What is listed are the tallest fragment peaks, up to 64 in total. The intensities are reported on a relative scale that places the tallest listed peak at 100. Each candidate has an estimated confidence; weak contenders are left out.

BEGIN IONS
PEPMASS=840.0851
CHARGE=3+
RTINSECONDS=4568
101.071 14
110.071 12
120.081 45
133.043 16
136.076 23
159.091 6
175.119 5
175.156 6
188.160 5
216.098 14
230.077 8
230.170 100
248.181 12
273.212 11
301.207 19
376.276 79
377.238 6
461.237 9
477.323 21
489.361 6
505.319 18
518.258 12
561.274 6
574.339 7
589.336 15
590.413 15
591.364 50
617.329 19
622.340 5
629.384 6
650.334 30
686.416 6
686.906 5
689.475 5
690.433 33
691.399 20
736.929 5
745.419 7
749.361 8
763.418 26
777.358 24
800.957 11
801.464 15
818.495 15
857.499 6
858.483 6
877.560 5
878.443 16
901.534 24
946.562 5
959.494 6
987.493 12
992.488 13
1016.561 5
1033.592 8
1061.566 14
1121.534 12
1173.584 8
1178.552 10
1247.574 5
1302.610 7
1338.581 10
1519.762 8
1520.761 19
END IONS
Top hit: (tmt)-FSGELN(deam)NEGC(cam)FSQQVNTK(tmt), 0.95
PTMs: a TMT 6/10/11-plex tag on the N-terminus, deamidation on N6, carbamidomethylation on C10 and a TMT 6/10/11-plex tag on K18 | Molecular formula: C102[13C]8H170N26[15N]2O37S | Calculated monoisotopic mass: 2517.2211 Da | Explained intensity: 57% | Bonds covered: 14 of 17 | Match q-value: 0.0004 | From protein: Alpha-2-macroglobulin (A2M, Q7SIH1) | Protein's organism: Bos taurus | Stretches of unproven order: S2-E4, S12-Q13
Peak annotations:
- 376.276: y1
- 477.323: y2
- 591.364: y3
- 690.433: y4
- 818.495: y5
- 1033.592: y7
- 377.238: b1
- 650.334: b4
- 763.418: b5
- 878.443: b6
- 992.488: b7
- 1121.534: b8
- 1178.552: b9
- 1338.581: b10
- 574.339: y3-NH3
- 801.464: y5-NH3
- 1016.561: y7-NH3
- 622.340: a4
- 216.098: SQ internal
- 230.077: N(deam)N internal
- 101.071: immonium Q
- 120.081: immonium F
- 133.043: immonium C(cam)
- 230.170: cleaved tag

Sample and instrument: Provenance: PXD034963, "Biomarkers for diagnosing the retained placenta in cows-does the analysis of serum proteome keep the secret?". Organism: Bos taurus. Sample details: material: serum; time: 12-24 h after calving; mixed groups: retained placenta and physiologic puerperium samples plus pooled internal standard. The proteins had been digested by trypsin. The instrument used was Q Exactive.